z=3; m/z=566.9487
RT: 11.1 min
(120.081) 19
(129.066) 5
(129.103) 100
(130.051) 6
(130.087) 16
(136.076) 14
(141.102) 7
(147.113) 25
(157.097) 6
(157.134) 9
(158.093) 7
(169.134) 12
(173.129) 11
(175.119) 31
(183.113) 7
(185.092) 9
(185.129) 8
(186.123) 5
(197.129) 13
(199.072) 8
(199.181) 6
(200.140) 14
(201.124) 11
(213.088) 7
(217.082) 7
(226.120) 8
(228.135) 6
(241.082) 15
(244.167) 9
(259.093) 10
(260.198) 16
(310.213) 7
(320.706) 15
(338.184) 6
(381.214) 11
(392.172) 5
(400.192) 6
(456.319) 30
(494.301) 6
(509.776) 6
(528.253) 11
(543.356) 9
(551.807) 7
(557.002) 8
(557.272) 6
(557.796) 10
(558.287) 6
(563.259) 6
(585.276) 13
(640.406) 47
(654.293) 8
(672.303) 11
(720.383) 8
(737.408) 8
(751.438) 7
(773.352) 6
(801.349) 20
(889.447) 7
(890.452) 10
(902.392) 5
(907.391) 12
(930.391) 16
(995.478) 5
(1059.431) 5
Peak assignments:
147.113,y1
260.198,y2
456.319,y4
543.356,y5
640.406,y6
320.706,y6++
400.192,b3
528.253,b4
585.276,b5
672.303,b6
801.349,b7
930.391,b8
1059.431,b9
129.103,y1-H2O
130.087,y1-NH3
751.438,y7-H2O
654.293,b6-H2O
392.172,b7-H2O++
773.352,a7
902.392,a8
310.213,int PVL
381.214,int PSPV
494.301,int PSPVL
Peptide candidates:
- DRQQGSEEEPSPVLK (99%)
Modified residues: none
Elemental formula: C70H115N21O28
Mass error: +1.3 ppm
Share of listed intensity explained: 51%
Bond coverage: 11 of 14
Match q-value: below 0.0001
Organism: Homo sapiens
Measured neutral mass: 1697.824 Da
Residues whose order the peaks leave open: D1-Q3, P12-V13

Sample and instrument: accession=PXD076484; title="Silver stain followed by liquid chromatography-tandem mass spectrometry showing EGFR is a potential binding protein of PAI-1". Taxon: Homo sapiens. The sample: strain: Panc-1; material: pancreatic ductal adenocarcinoma cells; treatment: pull-down with bait Flag-PAI-1; extract: anti-Flag immunoprecipitate. Digestion: trypsin. Fragmentation: HCD; instrument: Q Exactive Plus.